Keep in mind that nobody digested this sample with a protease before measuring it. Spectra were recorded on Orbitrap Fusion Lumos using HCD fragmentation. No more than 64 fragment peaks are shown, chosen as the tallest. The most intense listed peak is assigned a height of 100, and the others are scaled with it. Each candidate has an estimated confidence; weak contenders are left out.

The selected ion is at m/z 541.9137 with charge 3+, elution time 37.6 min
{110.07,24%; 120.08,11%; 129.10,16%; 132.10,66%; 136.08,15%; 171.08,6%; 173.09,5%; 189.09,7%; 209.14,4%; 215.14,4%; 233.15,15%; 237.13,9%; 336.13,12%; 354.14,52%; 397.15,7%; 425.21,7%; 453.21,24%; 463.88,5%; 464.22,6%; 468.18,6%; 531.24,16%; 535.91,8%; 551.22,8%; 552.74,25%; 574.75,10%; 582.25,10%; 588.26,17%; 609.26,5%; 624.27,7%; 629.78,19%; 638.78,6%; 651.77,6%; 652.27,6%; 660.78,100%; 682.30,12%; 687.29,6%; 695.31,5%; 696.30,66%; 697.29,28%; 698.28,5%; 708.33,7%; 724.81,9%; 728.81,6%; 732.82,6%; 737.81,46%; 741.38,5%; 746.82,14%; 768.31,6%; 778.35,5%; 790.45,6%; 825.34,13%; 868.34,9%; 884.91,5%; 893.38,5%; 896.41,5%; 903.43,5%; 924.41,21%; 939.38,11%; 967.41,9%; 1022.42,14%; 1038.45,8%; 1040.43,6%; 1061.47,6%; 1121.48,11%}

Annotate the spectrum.
132.10: y1 +L | 233.15: y2 +T | 354.14: b3 +SEH | 453.21: b4 +V | 582.25: b5 +E | 768.31: b7 +DA | 825.34: b8 +G | 924.41: b9 +V | 1061.47: b10 +H | 531.24: b10 2+ | 574.75: b11 2+ +S | 660.78: b13 2+ +GD | 696.30: b14 2+ +A | 746.82: b15 2+ +T | 215.14: y2-H2O | 336.13: b3-H2O | 651.77: b13-H2O 2+ | 687.29: b14-H2O 2+ | 737.81: b15-H2O 2+ | 189.09: a2 | 425.21: a4 | 896.41: a9 | 535.91: prec-H2O 3+ | 173.09: internal AT | 209.14: internal HV-CO | 237.13: internal HV | 397.15: internal HSGD | 110.07: Imm-H | 652.27: b13-H2O 2+ isotope

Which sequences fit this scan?
SEHVEDAGVHSGDATL (very high)

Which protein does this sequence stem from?
Carbamoyl-phosphate synthase [ammonia], mitochondrial (CPS1, P31327), residues 1193 to 1208.

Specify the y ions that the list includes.
y1 and y2.